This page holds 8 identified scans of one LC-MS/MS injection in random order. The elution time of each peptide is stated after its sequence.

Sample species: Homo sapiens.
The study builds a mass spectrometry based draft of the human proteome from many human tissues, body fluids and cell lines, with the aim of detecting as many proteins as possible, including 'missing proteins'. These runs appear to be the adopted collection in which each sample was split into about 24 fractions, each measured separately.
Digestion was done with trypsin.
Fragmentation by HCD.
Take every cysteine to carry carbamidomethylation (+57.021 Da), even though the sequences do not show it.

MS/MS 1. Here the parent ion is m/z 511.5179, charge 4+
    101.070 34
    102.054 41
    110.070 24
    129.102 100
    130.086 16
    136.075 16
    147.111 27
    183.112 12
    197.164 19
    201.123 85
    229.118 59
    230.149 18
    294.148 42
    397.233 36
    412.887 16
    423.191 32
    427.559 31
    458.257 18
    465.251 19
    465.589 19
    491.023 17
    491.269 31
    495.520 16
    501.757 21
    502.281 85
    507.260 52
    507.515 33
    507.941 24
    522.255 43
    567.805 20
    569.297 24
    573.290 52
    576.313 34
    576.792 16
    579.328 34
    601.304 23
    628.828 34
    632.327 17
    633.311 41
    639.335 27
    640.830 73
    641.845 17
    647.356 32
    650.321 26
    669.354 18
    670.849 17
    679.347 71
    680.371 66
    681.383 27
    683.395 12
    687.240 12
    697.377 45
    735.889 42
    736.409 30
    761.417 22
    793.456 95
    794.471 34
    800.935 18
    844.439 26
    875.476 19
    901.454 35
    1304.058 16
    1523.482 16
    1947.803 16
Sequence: KLDSELTARHELQVEM[+15.9949]K 0.99
Peak annotations: 101.070 imm(Q), 102.054 imm(E), 110.070 imm(H), 129.102 y1-H2O, 130.086 y1-NH3, 147.111 y1, 201.123 int. LD-CO, 229.118 int. LD, 230.149 y2-CH4SO, 294.148 y2, 423.191 y3, 427.559 b11+++, 465.251 b12+++, 465.589 b12+++ isotope, 495.520 prec-CH4SO++++, 507.260 prec-NH3++++, 507.515 prec-NH3++++ isotope, 507.941 b13+++, 522.255 y4, 567.805 b10-NH3++, 573.290 b5, 576.313 b10++, 601.304 y15+++, 628.828 y10++, 632.327 b11-NH3++, 640.830 b11++, 650.321 y5, 669.354 b6-NH3, 679.347 y11++, 697.377 b12++, 735.889 y12++, 761.417 b13++, 875.476 b15++, 901.454 y15++
RT: 25.1 min

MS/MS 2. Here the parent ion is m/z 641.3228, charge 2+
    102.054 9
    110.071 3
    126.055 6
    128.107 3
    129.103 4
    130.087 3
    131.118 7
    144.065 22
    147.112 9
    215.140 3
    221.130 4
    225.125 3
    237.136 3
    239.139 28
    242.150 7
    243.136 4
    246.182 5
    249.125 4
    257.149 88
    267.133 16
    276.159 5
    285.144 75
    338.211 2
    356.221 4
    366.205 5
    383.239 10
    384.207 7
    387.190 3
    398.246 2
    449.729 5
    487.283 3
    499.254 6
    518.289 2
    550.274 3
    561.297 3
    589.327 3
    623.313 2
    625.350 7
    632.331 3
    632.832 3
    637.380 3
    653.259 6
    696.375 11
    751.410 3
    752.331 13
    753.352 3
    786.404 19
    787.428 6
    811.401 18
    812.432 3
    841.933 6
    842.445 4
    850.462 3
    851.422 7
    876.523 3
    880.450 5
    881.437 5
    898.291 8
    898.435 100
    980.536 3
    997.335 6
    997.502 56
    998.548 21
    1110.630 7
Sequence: [+42.0106]-ELVSDANQHVK 0.99
Peak annotations: 102.054 imm(E), 110.071 imm(H), 129.103 y1-H2O, 130.087 y1-NH3, 144.065 a1, 147.112 y1, 237.136 int. HV, 246.182 y2, 257.149 a2, 267.133 b2-H2O, 285.144 b2, 356.221 a3, 366.205 b3-H2O, 383.239 y3, 384.207 b3, 499.254 y9++, 696.375 y6, 811.401 y7, 898.435 y8, 997.502 y9
RT: 24.6 min

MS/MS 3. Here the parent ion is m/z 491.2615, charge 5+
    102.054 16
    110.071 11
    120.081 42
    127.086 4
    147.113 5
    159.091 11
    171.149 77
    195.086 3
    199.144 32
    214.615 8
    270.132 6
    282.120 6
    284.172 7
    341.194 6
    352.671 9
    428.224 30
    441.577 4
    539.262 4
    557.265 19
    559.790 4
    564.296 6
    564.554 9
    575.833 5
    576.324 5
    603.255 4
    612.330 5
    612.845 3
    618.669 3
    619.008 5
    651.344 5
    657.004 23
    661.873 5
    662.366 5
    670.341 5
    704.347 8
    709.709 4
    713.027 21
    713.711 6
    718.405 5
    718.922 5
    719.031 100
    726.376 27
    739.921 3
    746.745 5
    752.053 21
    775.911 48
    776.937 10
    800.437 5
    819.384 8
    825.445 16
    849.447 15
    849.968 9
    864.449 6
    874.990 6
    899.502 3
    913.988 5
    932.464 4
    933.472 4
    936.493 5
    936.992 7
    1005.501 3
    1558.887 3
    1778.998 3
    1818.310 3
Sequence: VVVWDWVRRQPVLDFESGHK 0.99
Peak annotations: 102.054 imm(E), 110.071 imm(H), 120.081 imm(F), 147.113 y1, 159.091 imm(W), 171.149 a2, 195.086 int. GH, 199.144 b2, 214.615 y4++, 270.132 y5-H2O++, 282.120 int. SGH, 284.172 y2, 341.194 y3, 352.671 y6++, 428.224 y4, 539.262 y5-H2O, 557.265 y5, 618.669 y15+++, 619.008 y15+++ isotope, 657.004 y16+++, 704.347 y6, 719.031 y17+++, 752.053 y18+++, 775.911 y13-H2O++, 825.445 y14-H2O++, 874.990 b14++
RT: 47.7 min

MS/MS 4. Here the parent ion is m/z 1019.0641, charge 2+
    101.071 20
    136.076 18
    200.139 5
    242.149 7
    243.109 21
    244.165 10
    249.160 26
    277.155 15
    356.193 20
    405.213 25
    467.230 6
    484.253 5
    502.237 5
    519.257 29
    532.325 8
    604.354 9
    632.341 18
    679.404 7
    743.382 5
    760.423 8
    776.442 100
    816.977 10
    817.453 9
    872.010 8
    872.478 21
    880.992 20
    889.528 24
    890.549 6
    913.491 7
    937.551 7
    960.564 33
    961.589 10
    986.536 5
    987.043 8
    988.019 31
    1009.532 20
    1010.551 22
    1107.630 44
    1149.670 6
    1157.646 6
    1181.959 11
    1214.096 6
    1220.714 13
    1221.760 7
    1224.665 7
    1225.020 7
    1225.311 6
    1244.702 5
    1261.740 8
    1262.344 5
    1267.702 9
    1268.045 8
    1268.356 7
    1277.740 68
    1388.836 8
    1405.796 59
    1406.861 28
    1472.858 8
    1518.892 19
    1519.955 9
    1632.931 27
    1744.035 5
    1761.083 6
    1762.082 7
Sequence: YIQNLQGLFALPFGRTAK 0.99
Peak annotations: 101.071 imm(Q), 136.076 imm(Y), 200.139 y2-H2O, 242.149 int. IQ, 243.109 int. QN, 249.160 a2, 277.155 b2, 356.193 int. IQN, 405.213 b3, 484.253 int. QNLQ, 502.237 b4-NH3, 519.257 b4, 532.325 y5, 632.341 b5, 743.382 b6-NH3, 776.442 y7, 816.977 y15++, 872.478 y16-NH3++, 880.992 y16++, 889.528 y8, 913.491 b8-NH3, 937.551 y17++, 960.564 y9, 1010.551 prec-NH3++, 1107.630 y10, 1220.714 y11, 1277.740 y12, 1405.796 y13, 1518.892 y14, 1632.931 y15
RT: 57.4 min

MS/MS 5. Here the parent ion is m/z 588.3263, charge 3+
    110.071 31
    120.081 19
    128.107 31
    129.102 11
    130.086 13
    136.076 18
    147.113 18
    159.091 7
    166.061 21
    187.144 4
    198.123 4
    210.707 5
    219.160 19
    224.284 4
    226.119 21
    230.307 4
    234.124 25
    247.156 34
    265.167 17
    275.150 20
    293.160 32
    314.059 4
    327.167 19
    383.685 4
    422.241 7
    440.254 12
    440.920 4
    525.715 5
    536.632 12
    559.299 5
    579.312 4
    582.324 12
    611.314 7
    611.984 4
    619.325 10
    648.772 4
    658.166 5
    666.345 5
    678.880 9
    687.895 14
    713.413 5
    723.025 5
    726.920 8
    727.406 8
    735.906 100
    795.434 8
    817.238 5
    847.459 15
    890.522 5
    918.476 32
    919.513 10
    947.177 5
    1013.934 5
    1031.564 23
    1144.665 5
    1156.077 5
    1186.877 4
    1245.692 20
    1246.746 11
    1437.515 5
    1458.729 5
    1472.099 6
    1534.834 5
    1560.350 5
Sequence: [+42.0106]-IHPQTIIAGWREATK 0.99
Peak annotations: 110.071 imm(H), 128.107 a1, 129.102 y1-H2O, 130.086 y1-NH3, 147.113 y1, 159.091 imm(W), 198.123 int. PQ-CO, 226.119 int. PQ, 265.167 a2, 275.150 b2-H2O, 293.160 b2, 327.167 int. PQT, 582.324 prec-H2O+++, 619.325 b5, 735.906 y13++, 795.434 y14-H2O++, 918.476 y8, 1031.564 y9, 1245.692 y11
RT: 42.8 min

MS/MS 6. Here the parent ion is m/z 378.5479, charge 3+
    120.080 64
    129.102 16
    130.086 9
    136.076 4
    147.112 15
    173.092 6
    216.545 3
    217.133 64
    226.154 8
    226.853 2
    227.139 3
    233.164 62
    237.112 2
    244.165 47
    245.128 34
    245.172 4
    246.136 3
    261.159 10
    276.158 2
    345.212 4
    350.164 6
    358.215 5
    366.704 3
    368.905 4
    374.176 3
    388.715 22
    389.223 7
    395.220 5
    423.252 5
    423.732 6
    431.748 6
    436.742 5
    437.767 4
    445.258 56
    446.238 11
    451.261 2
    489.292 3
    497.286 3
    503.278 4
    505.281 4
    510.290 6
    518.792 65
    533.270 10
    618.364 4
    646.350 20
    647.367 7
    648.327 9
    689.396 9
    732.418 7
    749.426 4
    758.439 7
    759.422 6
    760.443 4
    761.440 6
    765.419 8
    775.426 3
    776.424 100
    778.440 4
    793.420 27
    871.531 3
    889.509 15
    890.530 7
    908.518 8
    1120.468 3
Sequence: PFISSRTTPK 0.99
Peak annotations: 120.080 imm(F), 129.102 y1-H2O, 130.086 y1-NH3, 147.112 y1, 217.133 a2, 226.154 y2-H2O, 227.139 y2-NH3, 233.164 int. FI-CO, 244.165 y2, 245.128 b2, 261.159 int. FI, 345.212 y3, 358.215 b3, 388.715 y7++, 445.258 y8++, 446.238 int. SRTT, 518.792 y9++, 689.396 y6, 776.424 y7, 889.509 y8
RT: 20.0 min

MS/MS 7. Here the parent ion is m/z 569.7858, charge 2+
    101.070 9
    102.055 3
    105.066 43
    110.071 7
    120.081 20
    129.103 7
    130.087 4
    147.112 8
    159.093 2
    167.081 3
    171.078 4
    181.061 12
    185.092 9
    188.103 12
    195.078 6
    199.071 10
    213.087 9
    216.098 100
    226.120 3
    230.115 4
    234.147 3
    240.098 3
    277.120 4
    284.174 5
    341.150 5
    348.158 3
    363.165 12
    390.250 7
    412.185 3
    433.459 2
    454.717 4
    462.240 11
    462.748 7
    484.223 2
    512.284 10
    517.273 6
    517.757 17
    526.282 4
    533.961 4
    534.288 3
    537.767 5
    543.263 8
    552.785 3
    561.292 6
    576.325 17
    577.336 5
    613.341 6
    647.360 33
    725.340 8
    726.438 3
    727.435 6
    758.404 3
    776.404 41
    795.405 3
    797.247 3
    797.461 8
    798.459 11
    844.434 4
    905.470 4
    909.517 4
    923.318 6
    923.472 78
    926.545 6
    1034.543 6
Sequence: SQFEAWRSK 0.99
Peak annotations: 101.070 imm(Q), 102.055 imm(E), 120.081 imm(F), 129.103 y1-H2O, 130.087 y1-NH3, 147.112 y1, 159.093 imm(W), 188.103 a2, 199.071 b2-NH3, 216.098 b2, 234.147 y2, 277.120 int. FE, 348.158 int. FEA, 363.165 b3, 390.250 y3, 462.240 y7++, 517.757 y8-NH3++, 543.263 int. EAWR, 576.325 y4, 647.360 y5, 776.404 y6, 905.470 y7-H2O, 923.472 y7
RT: 23.7 min

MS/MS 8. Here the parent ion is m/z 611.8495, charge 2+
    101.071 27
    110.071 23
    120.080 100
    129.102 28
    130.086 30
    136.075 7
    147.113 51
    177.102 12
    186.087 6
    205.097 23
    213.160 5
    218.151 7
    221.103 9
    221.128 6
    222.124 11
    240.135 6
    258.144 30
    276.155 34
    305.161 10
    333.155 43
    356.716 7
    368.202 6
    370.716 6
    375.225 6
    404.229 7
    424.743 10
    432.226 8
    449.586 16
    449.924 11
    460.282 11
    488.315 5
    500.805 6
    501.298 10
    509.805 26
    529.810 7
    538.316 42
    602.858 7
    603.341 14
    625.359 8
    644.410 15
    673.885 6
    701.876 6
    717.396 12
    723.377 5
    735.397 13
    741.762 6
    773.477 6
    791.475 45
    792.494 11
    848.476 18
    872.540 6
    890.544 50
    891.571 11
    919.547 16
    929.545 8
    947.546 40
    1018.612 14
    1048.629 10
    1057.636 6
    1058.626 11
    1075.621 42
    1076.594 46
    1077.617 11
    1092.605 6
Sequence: FGQVFRLVEK 0.99
Peak annotations: 101.071 imm(Q), 120.080 imm(F), 129.102 y1-H2O, 130.086 y1-NH3, 147.113 y1, 177.102 a2, 186.087 int. GQ, 205.097 b2, 213.160 int. LV, 258.144 y2-H2O, 276.155 y2, 305.161 a3, 333.155 b3, 368.202 b6++, 375.225 y3, 404.229 a4, 424.743 b7++, 432.226 b4, 500.805 y8-H2O++, 501.298 y8-NH3++, 509.805 y8++, 529.810 y9-NH3++, 538.316 y9++, 603.341 prec-NH3++, 644.410 y5, 735.397 b6, 791.475 y6, 848.476 b7, 872.540 y7-H2O, 890.544 y7, 919.547 a8, 929.545 b8-H2O, 947.546 b8, 1018.612 y8, 1075.621 y9, 1076.594 b9
RT: 38.5 min